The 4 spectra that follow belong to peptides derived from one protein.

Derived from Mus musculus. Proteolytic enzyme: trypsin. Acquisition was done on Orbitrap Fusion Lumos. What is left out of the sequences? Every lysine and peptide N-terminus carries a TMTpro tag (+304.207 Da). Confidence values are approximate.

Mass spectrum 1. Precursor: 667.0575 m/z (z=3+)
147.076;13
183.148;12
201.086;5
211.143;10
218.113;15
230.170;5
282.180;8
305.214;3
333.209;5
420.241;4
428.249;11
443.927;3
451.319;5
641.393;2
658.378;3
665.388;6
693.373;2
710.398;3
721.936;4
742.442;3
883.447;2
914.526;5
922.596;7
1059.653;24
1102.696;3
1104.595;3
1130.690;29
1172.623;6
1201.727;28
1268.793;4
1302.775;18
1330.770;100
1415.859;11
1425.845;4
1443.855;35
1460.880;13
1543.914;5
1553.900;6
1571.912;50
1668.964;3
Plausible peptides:
#1 KGQHAAEIQPLAQ (confidence 99%)
Fragment assignments:
147.076	y1
218.113	y2
428.249	y4
922.596	b3
1059.653	b4
1130.690	b5
1201.727	b6
1330.770	b7
1443.855	b8
1571.912	b9
1668.964	b10
201.086	y2-NH3
1425.845	b8-H2O
1553.900	b9-H2O
1102.696	a5
1302.775	a7
1415.859	a8
1543.914	a9
183.148	internal PL-CO
211.143	internal PL
282.180	internal PLA
305.214	intact tag

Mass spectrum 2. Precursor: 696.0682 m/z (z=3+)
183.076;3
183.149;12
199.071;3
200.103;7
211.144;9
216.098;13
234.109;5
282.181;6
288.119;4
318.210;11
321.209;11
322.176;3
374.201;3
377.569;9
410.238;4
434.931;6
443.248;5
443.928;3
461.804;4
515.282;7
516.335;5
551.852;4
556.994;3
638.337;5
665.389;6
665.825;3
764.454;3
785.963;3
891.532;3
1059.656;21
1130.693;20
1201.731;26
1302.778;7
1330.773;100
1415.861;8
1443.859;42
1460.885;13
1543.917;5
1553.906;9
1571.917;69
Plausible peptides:
#1 KGQHAAEIQPLAQS (confidence 99%)
Fragment assignments:
234.109	y2
515.282	y5
461.804	b3²⁺
1059.656	b4
1130.693	b5
1201.731	b6
1330.773	b7
1443.859	b8
1571.917	b9
891.532	b11²⁺
216.098	y2-H2O
288.119	y3-NH3
1553.906	b9-H2O
1302.778	a7
1415.861	a8
1543.917	a9
183.149	internal PL-CO
200.103	internal AQ
211.144	internal PL
282.181	internal PLA
410.238	internal QPLA

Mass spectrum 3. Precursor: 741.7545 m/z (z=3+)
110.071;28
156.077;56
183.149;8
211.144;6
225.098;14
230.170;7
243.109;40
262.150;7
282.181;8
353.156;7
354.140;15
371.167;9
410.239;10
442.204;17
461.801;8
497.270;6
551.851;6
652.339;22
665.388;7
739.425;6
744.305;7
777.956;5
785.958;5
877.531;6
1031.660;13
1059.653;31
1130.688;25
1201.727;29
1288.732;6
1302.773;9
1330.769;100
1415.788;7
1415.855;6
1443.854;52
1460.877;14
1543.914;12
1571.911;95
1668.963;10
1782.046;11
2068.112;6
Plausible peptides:
#1 KGQHAAEIQPLAQSH (confidence 99%)
Fragment assignments:
156.077	y1
243.109	y2
371.167	y3
442.204	y4
652.339	y6
461.801	b3²⁺
1059.653	b4
1130.688	b5
1201.727	b6
1330.769	b7
1443.854	b8
1571.911	b9
1668.963	b10
1782.046	b11
225.098	y2-H2O
353.156	y3-H2O
354.140	y3-NH3
1031.660	a4
1302.773	a7
1415.855	a8
1543.914	a9
183.149	internal PL-CO
211.144	internal PL
282.181	internal PLA
410.239	internal QPLA
497.270	internal PLAQS
110.071	immonium H

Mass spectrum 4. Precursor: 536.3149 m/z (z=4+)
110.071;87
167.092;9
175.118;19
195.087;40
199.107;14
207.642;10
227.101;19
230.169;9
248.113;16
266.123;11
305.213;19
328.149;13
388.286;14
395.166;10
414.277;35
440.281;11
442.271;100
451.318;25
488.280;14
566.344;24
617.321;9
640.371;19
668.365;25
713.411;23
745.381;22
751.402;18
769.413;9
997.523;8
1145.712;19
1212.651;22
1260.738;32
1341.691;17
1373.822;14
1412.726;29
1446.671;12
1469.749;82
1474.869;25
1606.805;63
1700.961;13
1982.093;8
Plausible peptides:
#1 HPETLDKFDK (confidence 99%)
Fragment assignments:
451.318	y1
566.344	y2
713.411	y3
1145.712	y4
1260.738	y5
1373.822	y6
1474.869	y7
1700.961	y9
442.271	b1
668.365	b3
769.413	b4
997.523	b6
751.402	b4-H2O
414.277	a1
640.371	a3
199.107	internal PE-CO
227.101	internal PE
328.149	internal PET
110.071	immonium H
305.213	intact tag

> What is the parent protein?
Myoglobin (Mb, P04247).

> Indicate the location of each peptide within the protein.
HPETLDKFDK (37-46), KGQHAAEIQPLAQ (80-92), KGQHAAEIQPLAQS (80-93), KGQHAAEIQPLAQSH (80-94).

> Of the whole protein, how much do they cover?
25 out of 154 residues (16%).